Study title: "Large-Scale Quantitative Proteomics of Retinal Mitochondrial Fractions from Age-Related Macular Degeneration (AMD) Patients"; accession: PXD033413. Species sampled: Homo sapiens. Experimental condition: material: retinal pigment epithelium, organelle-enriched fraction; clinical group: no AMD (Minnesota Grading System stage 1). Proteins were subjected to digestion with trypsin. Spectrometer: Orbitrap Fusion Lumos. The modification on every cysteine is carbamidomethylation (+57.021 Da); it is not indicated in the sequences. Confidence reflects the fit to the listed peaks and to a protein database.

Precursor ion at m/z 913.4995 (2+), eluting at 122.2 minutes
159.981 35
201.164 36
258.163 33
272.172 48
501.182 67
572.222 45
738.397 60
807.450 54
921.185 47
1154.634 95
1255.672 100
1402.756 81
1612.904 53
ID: AAAPLFTGFLVLHSEPR
Match probability: 0.90
Chemical formula: C86H132N22O22 | Theoretical neutral mass: 1824.9887 Da | Backbone bonds with an ion: 6 of 16 | Stretches of unproven order: P4-L5, G8-V11, L12-E15, P16-R17
Annotated peaks: [(272.172, "y2"), (738.397, "y6"), (1154.634, "y10"), (1255.672, "y11"), (1402.756, "y12"), (1612.904, "y14")]